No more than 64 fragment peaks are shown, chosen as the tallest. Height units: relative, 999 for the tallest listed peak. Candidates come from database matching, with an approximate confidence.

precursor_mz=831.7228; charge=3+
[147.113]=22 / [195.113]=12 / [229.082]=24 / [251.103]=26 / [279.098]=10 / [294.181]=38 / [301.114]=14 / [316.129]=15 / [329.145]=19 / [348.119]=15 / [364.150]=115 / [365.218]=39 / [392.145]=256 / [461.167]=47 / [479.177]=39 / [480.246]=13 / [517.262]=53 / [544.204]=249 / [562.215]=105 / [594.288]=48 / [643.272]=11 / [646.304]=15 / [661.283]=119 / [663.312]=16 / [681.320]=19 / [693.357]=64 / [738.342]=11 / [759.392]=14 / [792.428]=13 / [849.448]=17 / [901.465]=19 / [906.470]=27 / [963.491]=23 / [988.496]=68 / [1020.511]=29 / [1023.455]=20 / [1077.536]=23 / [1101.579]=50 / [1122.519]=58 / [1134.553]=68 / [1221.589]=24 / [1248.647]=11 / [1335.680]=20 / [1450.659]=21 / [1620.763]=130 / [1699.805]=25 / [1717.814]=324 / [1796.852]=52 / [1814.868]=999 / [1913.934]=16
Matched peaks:
147.113 y1 +K
294.181 y2 +F
365.218 y3 +A
480.246 y4 +D
594.288 y5 +N
693.357 y6 +V
792.428 y7 +V
849.448 y8 +G
906.470 y9 +G
963.491 y10 +G
1020.511 y11 +G
1077.536 y12 +G
1134.553 y13 +G
1620.763 y19
1717.814 y20 +P
1814.868 y21 +P
1913.934 y22 +V
229.082 b2 +(ac)-AD
392.145 b3 +Y
479.177 b4 +S
1699.805 y20-H2O
1796.852 y21-H2O
461.167 b4-H2O
562.215 b5-H2O
661.283 b6-H2O
364.150 a3
195.113 int. PP
251.103 int. YS
279.098 int. DY
301.114 int. NDA
329.145 int. VND
Top hit: (ac)-ADYSTVPPPSSGSAGGGGGGVVNDAFK (99%)
Modifications: acetylation on the N-terminus
Formula: C107H161N29O40
Explained intensity: 80%
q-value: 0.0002
From protein: Far upstream element-binding protein 1 (Fubp1, Q91WJ8)
Stretches of unproven order: A1-D2, P9-A14

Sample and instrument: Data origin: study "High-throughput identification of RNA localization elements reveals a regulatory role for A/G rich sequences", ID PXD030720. Species: Mus musculus. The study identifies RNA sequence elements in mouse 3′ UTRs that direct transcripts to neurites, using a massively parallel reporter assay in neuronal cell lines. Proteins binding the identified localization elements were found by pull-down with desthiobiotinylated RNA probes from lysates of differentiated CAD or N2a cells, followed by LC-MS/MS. The digesting enzyme was trypsin. Mass spectrometer used: Q Exactive HF. Peaks come from MaxQuant's processed lists, in which most multiply charged fragments are given as 1+.